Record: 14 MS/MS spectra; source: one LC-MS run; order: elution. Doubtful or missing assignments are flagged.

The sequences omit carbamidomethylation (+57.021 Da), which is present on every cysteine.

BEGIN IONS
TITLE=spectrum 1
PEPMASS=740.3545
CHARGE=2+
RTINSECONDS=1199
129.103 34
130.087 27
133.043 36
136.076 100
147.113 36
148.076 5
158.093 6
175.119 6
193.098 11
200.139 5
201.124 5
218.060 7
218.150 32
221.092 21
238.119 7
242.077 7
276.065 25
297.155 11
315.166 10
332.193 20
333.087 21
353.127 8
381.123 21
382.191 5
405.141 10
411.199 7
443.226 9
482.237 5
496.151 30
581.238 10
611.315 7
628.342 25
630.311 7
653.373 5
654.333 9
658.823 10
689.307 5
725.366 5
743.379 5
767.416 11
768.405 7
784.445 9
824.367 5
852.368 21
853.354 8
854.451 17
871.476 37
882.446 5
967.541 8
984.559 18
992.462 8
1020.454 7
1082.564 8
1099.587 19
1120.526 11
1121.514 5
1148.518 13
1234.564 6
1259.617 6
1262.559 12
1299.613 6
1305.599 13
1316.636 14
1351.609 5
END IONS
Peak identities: 129.103 = y1-H2O, 130.087 = y1-NH3, 133.043 = imm(C(cam)), 136.076 = imm(Y), 147.113 = y1, 193.098 = a2, 200.139 = y2-H2O, 201.124 = y2-NH3, 218.060 = int. GC, 218.150 = y2, 221.092 = b2, 276.065 = int. CD, 297.155 = int. PAQ, 315.166 = y3-NH3, 332.193 = y3, 333.087 = int. GCD, 353.127 = a3, 381.123 = b3, 411.199 = int. PAQN, 443.226 = y4-NH3, 482.237 = int. PAQNA, 496.151 = b4, 611.315 = y6-NH3, 628.342 = y6, 630.311 = y11++, 658.823 = y12++, 767.416 = y7-NH3, 784.445 = y7, 824.367 = a7, 852.368 = b7, 854.451 = y8-NH3, 871.476 = y8, 967.541 = y9-NH3, 984.559 = y9, 992.462 = a9, 1020.454 = b9, 1082.564 = y10-NH3, 1099.587 = y10, 1120.526 = a10, 1148.518 = b10, 1234.564 = a11, 1259.617 = y11, 1262.559 = b11, 1299.613 = y12-NH3, 1316.636 = y12
Interpretation: YGCDISRPAQNAK 0.99
Elemental formula: C61H98N20O21S
Bonds covered: 11 of 12
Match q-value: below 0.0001
Precursor neutral mass: 1478.694 Da
Order not shown by the fragments: P8-A9

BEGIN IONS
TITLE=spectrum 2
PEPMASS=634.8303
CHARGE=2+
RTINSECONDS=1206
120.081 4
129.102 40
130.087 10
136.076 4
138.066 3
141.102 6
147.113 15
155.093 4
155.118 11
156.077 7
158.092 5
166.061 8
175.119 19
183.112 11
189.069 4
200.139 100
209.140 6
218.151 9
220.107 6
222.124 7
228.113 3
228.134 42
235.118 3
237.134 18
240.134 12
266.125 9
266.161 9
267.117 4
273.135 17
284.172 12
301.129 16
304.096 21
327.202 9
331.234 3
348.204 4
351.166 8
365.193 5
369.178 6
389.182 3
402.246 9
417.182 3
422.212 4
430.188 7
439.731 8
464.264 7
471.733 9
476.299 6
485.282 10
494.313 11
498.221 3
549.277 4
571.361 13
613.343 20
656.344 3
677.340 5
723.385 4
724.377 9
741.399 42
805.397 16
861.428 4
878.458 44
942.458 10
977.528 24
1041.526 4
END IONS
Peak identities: 158.092 = y1-NH3, 175.119 = y1, 200.139 = a2, 228.134 = b2, 327.202 = b3, 365.193 = int. VHQ, 402.246 = y4, 439.731 = y8-CH4SO++, 464.264 = b4, 471.733 = y8++, 485.282 = y5-CH4SO, 549.277 = y5, 613.343 = y6-CH4SO, 677.340 = y6, 741.399 = y7-CH4SO, 805.397 = y7, 878.458 = y8-CH4SO, 942.458 = y8, 977.528 = y9-CH4SO, 1041.526 = y9
Interpretation: NIVHQQM[+15.9949]GGLR 0.99
Elemental formula: C52H89N19O16S
Bonds covered: 7 of 10
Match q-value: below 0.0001
Precursor neutral mass: 1267.646 Da
Order not shown by the fragments: N1-I2, G8-L10

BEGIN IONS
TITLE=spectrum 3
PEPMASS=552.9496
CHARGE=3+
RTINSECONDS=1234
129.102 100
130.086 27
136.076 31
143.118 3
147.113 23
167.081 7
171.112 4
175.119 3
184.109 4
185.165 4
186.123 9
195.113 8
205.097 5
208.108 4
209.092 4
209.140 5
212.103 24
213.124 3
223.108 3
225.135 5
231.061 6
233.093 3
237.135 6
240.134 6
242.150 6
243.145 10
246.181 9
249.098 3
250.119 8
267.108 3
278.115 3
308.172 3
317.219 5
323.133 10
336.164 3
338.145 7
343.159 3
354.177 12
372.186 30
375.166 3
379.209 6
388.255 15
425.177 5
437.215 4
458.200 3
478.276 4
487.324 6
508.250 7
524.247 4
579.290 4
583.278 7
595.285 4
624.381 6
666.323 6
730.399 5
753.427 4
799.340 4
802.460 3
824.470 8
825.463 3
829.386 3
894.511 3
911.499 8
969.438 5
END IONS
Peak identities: 129.102 = y1-H2O, 130.086 = y1-NH3, 136.076 = imm(Y), 147.113 = y1, 225.135 = b3-H2O, 242.150 = int. VAA, 243.145 = b3, 246.181 = y2, 308.172 = int. HVA, 317.219 = y3, 338.145 = int. AEH, 354.177 = b4-H2O, 372.186 = b4, 375.166 = int. PNY, 379.209 = int. HVAA, 388.255 = y4, 425.177 = int. SAEH, 437.215 = int. AEHV, 487.324 = y5, 583.278 = b6, 624.381 = y6, 753.427 = y7, 824.470 = y8, 911.499 = y9
Interpretation: GGKEPNYSAEHVAAVK 0.99
Elemental formula: C72H113N21O24
Bonds covered: 12 of 15
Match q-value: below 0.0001
Precursor neutral mass: 1655.827 Da
Order not shown by the fragments: G1-K3, P5-N6

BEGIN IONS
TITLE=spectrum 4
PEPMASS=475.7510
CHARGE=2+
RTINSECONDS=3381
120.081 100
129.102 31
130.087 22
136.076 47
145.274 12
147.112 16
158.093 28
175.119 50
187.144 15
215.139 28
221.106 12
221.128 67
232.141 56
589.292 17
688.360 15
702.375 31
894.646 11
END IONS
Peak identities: 120.081 = imm(F), 158.093 = y1-NH3, 175.119 = y1, 221.128 = a2, 232.141 = y2, 589.292 = y5, 702.375 = y6
Interpretation: TFIEIDGR 0.95
Elemental formula: C42H67N11O14
Bonds covered: 4 of 7
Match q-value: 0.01
Precursor neutral mass: 949.487 Da
Order not shown by the fragments: T1-F2, E4-D6

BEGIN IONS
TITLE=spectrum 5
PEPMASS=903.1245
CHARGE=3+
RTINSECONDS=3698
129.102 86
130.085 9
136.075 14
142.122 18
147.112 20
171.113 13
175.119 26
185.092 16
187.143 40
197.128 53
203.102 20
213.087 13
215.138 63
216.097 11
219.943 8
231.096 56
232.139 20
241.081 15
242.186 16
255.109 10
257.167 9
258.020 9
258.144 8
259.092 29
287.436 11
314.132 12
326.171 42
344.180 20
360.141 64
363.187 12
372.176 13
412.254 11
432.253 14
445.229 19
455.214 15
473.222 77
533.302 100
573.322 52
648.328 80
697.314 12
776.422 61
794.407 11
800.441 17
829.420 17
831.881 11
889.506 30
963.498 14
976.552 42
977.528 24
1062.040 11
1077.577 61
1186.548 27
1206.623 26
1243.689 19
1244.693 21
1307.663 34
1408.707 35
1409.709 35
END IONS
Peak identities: 175.119 = y1, 185.092 = int. TT-H2O, 187.143 = a2, 197.128 = b2-H2O, 203.102 = int. TT, 213.087 = int. TE-H2O, 215.138 = b2, 231.096 = int. TE, 232.139 = y2, 241.081 = int. EE-H2O, 242.186 = int. IK, 258.144 = int. TVG, 259.092 = int. EE, 326.171 = b3-H2O, 344.180 = b3, 360.141 = int. TEE, 372.176 = int. EEI, 432.253 = y4, 445.229 = a4, 455.214 = b4-H2O, 473.222 = b4, 533.302 = y5, 648.328 = y6, 776.422 = y7, 829.420 = b7, 889.506 = y8, 976.552 = y9, 1077.577 = y10, 1186.548 = b11, 1206.623 = y11, 1307.663 = y12, 1408.707 = y13, 1409.709 = y13 13C
Interpretation: ITEEIKDGEGNITTETSLKDTTVGR 0.99
Elemental formula: C112H191N31O46
Bonds covered: 17 of 24
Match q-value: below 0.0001
Precursor neutral mass: 2706.352 Da
Order not shown by the fragments: I1-T2, I5-D7, G8-N11, T22-V23

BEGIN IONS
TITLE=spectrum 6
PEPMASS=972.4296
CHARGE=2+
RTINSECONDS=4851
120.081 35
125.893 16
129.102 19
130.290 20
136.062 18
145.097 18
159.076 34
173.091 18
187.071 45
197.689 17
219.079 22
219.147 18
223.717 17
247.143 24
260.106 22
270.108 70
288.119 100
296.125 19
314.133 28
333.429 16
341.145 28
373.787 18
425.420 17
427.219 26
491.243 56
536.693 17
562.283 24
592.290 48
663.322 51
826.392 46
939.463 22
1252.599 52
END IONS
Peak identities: 129.102 = y1-H2O, 145.097 = int. AT-CO, 159.076 = a2, 173.091 = int. AT, 187.071 = b2, 219.079 = int. MS, 270.108 = b3-H2O, 288.119 = b3, 296.125 = int. PSE-H2O, 314.133 = int. PSE, 341.145 = b4-H2O, 427.219 = int. PSEL, 491.243 = y4, 592.290 = y5, 663.322 = y6, 826.392 = y7, 939.463 = y8, 1252.599 = y11
Interpretation: DATADMSPSELYATSQEK 0.90
Elemental formula: C80H126N20O34S
Bonds covered: 8 of 17
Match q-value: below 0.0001
Precursor neutral mass: 1942.845 Da
Order not shown by the fragments: D1-A2, A4-S7, P8-E10, S15-K18

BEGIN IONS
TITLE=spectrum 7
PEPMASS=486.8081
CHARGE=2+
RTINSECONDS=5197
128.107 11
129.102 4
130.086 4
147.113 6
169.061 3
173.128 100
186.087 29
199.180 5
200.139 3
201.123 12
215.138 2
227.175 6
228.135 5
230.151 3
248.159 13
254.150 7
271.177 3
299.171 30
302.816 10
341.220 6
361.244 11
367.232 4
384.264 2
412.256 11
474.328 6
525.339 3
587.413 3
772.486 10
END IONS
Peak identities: 129.102 = y1-H2O, 130.086 = y1-NH3, 147.113 = y1, 173.128 = a2, 186.087 = int. AN, 199.180 = int. LL-CO, 200.139 = int. NL-CO, 201.123 = b2, 215.138 = int. LT, 227.175 = int. LL, 228.135 = int. NL, 230.151 = y2-H2O, 248.159 = y2, 254.150 = b3-H2O, 299.171 = int. IAN, 341.220 = int. NLL, 361.244 = y3, 412.256 = int. IANL, 474.328 = y4, 587.413 = y5, 772.486 = y7
Interpretation: SIANLLLTK 0.99
Elemental formula: C44H81N11O13
Bonds covered: 6 of 8
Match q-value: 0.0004
Precursor neutral mass: 971.602 Da
Order not shown by the fragments: S1-I2, A3-N4

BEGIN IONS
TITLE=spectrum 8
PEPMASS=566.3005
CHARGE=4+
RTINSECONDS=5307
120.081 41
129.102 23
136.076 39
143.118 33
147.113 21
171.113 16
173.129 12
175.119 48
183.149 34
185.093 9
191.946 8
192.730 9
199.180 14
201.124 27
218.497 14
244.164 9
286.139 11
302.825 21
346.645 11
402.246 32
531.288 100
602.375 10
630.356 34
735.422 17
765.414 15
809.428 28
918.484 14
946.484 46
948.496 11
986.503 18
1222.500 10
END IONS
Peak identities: 120.081 = b2-NH3++, 136.076 = imm(Y), 143.118 = int. AV-CO, 171.113 = int. AV, 175.119 = y1, 402.246 = y3, 531.288 = y4, 630.356 = y5, 809.428 = b7, 946.484 = b8
Interpretation: RVFAYATHPIFSGNAVENIR 0.90
Elemental formula: C103H156N30O28
Bonds covered: 6 of 19
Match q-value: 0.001
Precursor neutral mass: 2261.173 Da
Order not shown by the fragments: R1-T7, P9-A15, N18-I19

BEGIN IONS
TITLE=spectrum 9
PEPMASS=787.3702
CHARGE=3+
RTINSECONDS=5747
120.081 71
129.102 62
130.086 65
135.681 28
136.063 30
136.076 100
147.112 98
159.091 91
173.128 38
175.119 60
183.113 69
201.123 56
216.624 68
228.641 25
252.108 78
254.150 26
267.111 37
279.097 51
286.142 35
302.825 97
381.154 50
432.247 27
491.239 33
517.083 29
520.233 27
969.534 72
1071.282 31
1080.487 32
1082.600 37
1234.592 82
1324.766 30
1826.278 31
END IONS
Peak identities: 129.102 = y1-H2O, 130.086 = y1-NH3, 136.076 = imm(Y), 147.112 = y1, 159.091 = imm(W), 173.128 = a2, 183.113 = b2-H2O, 201.123 = b2, 216.624 = y4++, 254.150 = b3-H2O, 279.097 = int. YD, 432.247 = y4, 1080.487 = y21++, 1234.592 = y12
Interpretation: LSANWM[+15.9949]AAAGHPGEDAGLYDAVK 0.60
Precursor neutral mass: 2359.089 Da

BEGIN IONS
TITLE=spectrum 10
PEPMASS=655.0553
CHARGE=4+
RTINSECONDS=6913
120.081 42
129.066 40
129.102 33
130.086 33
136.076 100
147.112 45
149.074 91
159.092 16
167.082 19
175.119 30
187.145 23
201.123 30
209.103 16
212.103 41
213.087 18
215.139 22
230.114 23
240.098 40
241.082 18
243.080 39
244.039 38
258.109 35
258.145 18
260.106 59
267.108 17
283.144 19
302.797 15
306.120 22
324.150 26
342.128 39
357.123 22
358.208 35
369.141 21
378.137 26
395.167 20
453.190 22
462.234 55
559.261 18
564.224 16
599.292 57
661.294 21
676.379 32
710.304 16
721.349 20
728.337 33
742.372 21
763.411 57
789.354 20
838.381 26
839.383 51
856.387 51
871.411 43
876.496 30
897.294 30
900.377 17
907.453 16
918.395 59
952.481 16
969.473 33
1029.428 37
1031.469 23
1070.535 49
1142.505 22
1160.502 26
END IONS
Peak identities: 129.102 = y1-H2O, 130.086 = y1-NH3, 136.076 = imm(Y), 147.112 = y1, 159.092 = imm(W), 243.080 = b2-NH3, 258.145 = y2-H2O, 260.106 = b2, 342.128 = int. PED, 395.167 = int. QEH, 453.190 = int. EHW, 462.234 = y3, 599.292 = y4, 710.304 = b11++, 728.337 = y5, 838.381 = y6-H2O, 856.387 = y6, 969.473 = y7, 1070.535 = y8
Interpretation: MQEQYRPEDIEQTIQEHWEK 0.90
Elemental formula: C113H169N31O39S
Bonds covered: 9 of 19
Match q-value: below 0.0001
Precursor neutral mass: 2616.192 Da
Order not shown by the fragments: M1-Q2, E3-E11, W18-E19
Probably mixed in: IREDLDELASVESFPNK (3+), giving 358.208 = y3, 721.349 = y6, 742.372 = b6, 871.411 = b7, 907.453 = y8

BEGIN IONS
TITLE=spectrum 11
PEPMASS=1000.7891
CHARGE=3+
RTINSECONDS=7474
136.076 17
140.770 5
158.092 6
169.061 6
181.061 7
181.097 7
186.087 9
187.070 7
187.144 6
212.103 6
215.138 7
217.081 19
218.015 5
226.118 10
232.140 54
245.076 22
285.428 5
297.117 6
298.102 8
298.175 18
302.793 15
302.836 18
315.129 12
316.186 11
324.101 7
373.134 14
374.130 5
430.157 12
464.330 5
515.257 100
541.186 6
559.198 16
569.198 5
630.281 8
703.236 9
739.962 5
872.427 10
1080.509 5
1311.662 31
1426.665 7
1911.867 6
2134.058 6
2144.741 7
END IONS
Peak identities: 136.076 = imm(Y), 158.092 = y1-NH3, 169.061 = int. GE-H2O, 186.087 = int. QG, 187.070 = int. GE, 187.144 = int. IT-CO, 215.138 = int. IT, 217.081 = a2, 226.118 = int. PQ, 232.140 = y2, 245.076 = b2, 297.117 = int. EQG-H2O, 298.175 = int. ITT-H2O, 315.129 = int. EQG, 316.186 = int. ITT, 324.101 = int. YC, 373.134 = b3, 430.157 = b4, 515.257 = y5, 541.186 = b5-H2O, 559.198 = b5, 630.281 = y6, 872.427 = y8, 1311.662 = y12
Interpretation: DEQGEITTIYCTYDPQTLNKDPADGR 0.90
Elemental formula: C126H194N34O49S
Bonds covered: 9 of 25
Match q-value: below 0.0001
Precursor neutral mass: 2999.345 Da
Order not shown by the fragments: D1-E2, I6-D14, P15-L18, N19-K20, P22-D24, G25-R26

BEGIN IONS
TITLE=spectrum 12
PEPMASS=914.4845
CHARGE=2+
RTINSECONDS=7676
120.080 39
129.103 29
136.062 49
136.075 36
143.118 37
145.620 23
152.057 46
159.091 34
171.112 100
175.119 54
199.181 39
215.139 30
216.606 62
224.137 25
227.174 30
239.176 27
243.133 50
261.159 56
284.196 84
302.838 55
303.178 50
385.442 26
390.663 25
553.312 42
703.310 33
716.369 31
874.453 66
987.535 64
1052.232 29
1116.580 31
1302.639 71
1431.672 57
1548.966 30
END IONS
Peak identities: 136.075 = imm(Y), 143.118 = a2, 171.112 = b2, 175.119 = y1, 199.181 = int. IL-CO, 215.139 = int. LE-CO, 227.174 = int. IL, 243.133 = int. LE, 284.196 = b3, 303.178 = y3, 553.312 = y5, 874.453 = y8, 987.535 = y9, 1116.580 = y10, 1302.639 = y12, 1431.672 = y13
Interpretation: VAILEGEELGTYLHGAR 0.99
Elemental formula: C81H130N22O26
Bonds covered: 10 of 16
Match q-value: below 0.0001
Precursor neutral mass: 1826.954 Da
Order not shown by the fragments: V1-A2, G6-E7, G10-Y12, L13-H14, G15-A16

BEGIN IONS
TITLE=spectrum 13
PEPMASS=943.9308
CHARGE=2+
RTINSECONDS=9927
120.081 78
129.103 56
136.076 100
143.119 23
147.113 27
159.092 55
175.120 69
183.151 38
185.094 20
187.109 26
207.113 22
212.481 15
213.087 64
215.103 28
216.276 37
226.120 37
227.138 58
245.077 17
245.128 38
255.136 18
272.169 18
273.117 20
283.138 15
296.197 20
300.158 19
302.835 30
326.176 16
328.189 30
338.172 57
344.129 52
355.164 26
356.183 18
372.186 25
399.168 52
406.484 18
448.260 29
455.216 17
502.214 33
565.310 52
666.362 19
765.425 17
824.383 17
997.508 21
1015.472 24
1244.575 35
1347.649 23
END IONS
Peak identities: 120.081 = imm(F), 136.076 = imm(Y), 159.092 = imm(W), 175.120 = y1, 344.129 = b3, 399.168 = int. PDW, 565.310 = y4, 1015.472 = y8, 1244.575 = y10
Interpretation: MPDWIQTGFMDYLNR 0.90
Elemental formula: C85H123N21O24S2
Bonds covered: 5 of 14
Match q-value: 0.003
Precursor neutral mass: 1885.847 Da
Order not shown by the fragments: M1-D3, W4-I5, Q6-T7, G8-D11, Y12-N14

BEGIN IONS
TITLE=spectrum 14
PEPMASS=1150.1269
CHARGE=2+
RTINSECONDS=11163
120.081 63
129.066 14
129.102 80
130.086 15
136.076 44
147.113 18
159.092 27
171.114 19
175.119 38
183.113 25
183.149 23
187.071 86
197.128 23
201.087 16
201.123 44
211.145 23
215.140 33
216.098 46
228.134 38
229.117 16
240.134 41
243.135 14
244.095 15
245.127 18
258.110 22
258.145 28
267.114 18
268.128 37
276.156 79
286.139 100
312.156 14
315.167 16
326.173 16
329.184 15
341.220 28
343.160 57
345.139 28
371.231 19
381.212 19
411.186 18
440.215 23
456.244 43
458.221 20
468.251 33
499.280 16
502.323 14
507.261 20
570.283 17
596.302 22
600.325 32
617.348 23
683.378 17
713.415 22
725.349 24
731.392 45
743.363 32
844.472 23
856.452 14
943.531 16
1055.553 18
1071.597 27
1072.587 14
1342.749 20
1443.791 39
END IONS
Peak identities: 187.071 = b2, 216.098 = int. SGA, 258.110 = int. GAE, 258.145 = a3, 268.128 = b3-H2O, 276.156 = y2, 286.139 = b3, 329.184 = int. LSGA, 341.220 = int. INL, 343.160 = int. IND, 345.139 = int. SGAE, 371.231 = y3-H2O, 381.212 = b4-H2O, 456.244 = int. LIND, 468.251 = b5-H2O, 502.323 = y4, 596.302 = b7-H2O, 600.325 = y5-NH3, 617.348 = y5, 725.349 = b8-H2O, 731.392 = y6, 743.363 = b8, 844.472 = y7, 856.452 = b9, 1071.597 = y9, 1342.749 = y12, 1443.791 = y13
Interpretation: EGVLSGAEITSAINLINDLIKE 0.99
Elemental formula: C100H171N25O36
Bonds covered: 11 of 21
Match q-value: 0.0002
Precursor neutral mass: 2298.239 Da
Order not shown by the fragments: E1-G2, L4-E8, S11-I13, N14-L15, K21-E22

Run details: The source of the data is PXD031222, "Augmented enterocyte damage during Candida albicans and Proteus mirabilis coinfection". Species in the dataset: Candida albicans and Proteus mirabilis HI4320. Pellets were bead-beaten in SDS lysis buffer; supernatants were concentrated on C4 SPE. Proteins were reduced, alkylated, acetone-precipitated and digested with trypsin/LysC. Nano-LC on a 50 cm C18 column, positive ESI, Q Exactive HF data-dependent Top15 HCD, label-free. Recorded for this sample: strain: HI4320; medium: KBM cell culture medium; treatment: none (unconditioned medium); time: 5 h. Proteins were digested with trypsin. Which instrument? Q Exactive HF.